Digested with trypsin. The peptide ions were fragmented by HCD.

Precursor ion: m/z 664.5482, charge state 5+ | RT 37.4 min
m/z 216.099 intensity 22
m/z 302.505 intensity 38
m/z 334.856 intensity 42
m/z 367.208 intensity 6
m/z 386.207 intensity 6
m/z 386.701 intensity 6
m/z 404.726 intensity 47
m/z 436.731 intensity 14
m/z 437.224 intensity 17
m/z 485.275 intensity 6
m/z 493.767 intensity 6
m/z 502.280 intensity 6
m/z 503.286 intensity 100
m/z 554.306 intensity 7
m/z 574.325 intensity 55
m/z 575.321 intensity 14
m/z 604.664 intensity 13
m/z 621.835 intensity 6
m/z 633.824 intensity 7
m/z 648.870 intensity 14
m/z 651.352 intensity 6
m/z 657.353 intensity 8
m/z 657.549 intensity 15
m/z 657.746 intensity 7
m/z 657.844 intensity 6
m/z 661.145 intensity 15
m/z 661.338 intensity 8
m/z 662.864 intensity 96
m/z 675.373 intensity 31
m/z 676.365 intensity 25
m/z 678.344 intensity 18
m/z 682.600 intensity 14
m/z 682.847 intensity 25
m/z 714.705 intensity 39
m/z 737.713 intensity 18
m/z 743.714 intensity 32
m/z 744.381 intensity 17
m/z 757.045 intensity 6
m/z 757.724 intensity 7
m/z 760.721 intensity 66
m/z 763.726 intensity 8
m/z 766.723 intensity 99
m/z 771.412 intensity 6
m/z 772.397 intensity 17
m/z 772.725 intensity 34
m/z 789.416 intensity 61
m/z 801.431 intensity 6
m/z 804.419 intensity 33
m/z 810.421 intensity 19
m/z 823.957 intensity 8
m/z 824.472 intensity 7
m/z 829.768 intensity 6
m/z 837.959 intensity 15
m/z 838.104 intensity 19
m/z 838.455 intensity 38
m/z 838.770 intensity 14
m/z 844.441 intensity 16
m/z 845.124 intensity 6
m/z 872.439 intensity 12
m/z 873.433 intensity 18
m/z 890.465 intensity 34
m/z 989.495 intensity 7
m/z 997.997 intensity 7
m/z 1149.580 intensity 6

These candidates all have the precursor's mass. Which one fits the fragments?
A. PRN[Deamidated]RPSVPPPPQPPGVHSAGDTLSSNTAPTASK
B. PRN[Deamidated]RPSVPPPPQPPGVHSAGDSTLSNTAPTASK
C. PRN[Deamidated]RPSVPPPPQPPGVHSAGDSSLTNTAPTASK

C - PRN[Deamidated]RPSVPPPPQPPGVHSAGDSSLTNTAPTASK. Matched b and y ions per candidate: 16 for A, 17 for B and 21 for C.

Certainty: 95%
Identified fragments:
  216.099 TN internal
  302.505 b8^3+
  334.856 b9^3+
  367.208 b10^3+
  386.207 y8-H2O^2+
  386.701 y8-NH3^2+
  404.726 b7^2+
  436.731 y9-H2O^2+
  437.224 y9-NH3^2+
  485.275 y5-H2O
  493.767 y10-NH3^2+
  502.280 y10^2+
  503.286 y5
  574.325 y6
  575.321 PSVPPP internal
  604.664 b17^3+
  657.353 b19^3+
  661.145 p-NH3^5+
  662.864 b12^2+
  675.373 y7
  676.365 b20^3+
  714.705 b21^3+
  743.714 b22^3+
  771.412 y8-H2O
  772.397 y8-NH3
  772.725 b23^3+
  789.416 y8
  810.421 b24^3+
  837.959 b16^2+
  872.439 y18^2+
  873.433 y9-NH3
  890.465 y9
  989.495 y21-NH3^2+
  997.997 y21^2+
  1149.580 b23-H2O^2+